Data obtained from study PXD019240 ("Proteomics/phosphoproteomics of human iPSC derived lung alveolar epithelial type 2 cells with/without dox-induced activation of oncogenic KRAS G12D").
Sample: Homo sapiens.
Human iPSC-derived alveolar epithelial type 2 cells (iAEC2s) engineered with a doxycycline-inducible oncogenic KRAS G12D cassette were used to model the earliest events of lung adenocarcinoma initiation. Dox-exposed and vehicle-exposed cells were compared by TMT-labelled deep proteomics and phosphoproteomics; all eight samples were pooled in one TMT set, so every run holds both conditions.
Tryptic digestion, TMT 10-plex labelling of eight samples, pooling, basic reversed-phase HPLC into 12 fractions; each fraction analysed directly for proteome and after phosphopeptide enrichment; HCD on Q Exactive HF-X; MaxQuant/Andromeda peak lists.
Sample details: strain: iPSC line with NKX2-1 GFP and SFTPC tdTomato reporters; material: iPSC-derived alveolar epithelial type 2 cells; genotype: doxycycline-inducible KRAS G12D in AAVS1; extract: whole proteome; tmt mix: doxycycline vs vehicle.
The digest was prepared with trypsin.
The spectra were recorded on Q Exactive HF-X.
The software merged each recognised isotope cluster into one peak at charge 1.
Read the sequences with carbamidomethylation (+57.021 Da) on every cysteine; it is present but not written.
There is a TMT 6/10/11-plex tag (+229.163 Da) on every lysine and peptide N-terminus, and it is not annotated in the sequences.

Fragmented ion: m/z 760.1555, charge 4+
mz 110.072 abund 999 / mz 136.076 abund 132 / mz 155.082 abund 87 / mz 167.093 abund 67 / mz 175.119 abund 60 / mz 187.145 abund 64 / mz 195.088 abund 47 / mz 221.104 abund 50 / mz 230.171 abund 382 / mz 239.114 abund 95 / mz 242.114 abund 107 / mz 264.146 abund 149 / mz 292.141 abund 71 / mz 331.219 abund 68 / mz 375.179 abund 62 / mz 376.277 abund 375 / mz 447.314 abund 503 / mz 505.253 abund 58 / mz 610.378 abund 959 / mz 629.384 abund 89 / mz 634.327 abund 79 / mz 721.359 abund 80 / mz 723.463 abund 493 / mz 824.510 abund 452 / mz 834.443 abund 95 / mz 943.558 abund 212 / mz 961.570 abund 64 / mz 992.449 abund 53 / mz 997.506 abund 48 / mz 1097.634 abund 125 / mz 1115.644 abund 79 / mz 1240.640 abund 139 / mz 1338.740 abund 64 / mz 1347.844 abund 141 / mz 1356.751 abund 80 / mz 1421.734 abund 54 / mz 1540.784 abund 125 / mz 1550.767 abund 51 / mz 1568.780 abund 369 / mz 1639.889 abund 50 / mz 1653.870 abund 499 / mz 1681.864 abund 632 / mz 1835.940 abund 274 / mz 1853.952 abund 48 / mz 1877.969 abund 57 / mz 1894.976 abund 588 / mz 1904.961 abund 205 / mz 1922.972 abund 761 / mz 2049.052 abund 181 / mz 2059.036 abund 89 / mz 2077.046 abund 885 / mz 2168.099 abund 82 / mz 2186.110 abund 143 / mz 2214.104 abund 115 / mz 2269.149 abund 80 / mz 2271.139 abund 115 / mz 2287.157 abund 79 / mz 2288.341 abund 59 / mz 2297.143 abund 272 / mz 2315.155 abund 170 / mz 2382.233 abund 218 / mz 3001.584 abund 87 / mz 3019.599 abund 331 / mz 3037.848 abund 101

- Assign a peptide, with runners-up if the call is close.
  TSSESIYSRPGSSIPGSPGHTIYAK
P(correct): 99%

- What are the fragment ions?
  376.277 [y1], 447.314 [y2], 610.378 [y3], 723.463 [y4], 824.510 [y5], 961.570 [y6], 1115.644 [y8], 1356.751 [y11], 331.219 [b1], 634.327 [b4], 721.359 [b5], 834.443 [b6], 997.506 [b7], 1240.640 [b9], 1568.780 [b13], 1681.864 [b14], 1835.940 [b16], 1922.972 [b17], 2077.046 [b19], 2214.104 [b20], 2315.155 [b21], 943.558 [y6-18], 1097.634 [y8-18], 1338.740 [y11-18], 1550.767 [b13-18], 1904.961 [b17-18], 2059.036 [b19-18], 2297.143 [b21-18], 1540.784 [a13], 1653.870 [a14], 1894.976 [a17], 2049.052 [a19], 2186.110 [a20], 2287.157 [a21], 155.082 [int PG], 167.093 [int GH-28], 195.088 [int GH], 221.104 [int HT-18], 239.114 [int HT], 242.114 [int PGS], 292.141 [int PGH], 110.072 [imm. H], 136.076 [imm. Y], 230.171 [intact tag]

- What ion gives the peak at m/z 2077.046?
  Peak m/z 2077.046 -> b19: the first 19 residues (TSSESIYSRPGSSIPGSPG), charge 1+.

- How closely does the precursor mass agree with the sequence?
  Against the calculated m/z of 760.1553, the error is +0.2 ppm.

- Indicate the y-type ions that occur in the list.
  y1, y2, y3, y4, y5, y6, y8 and y11.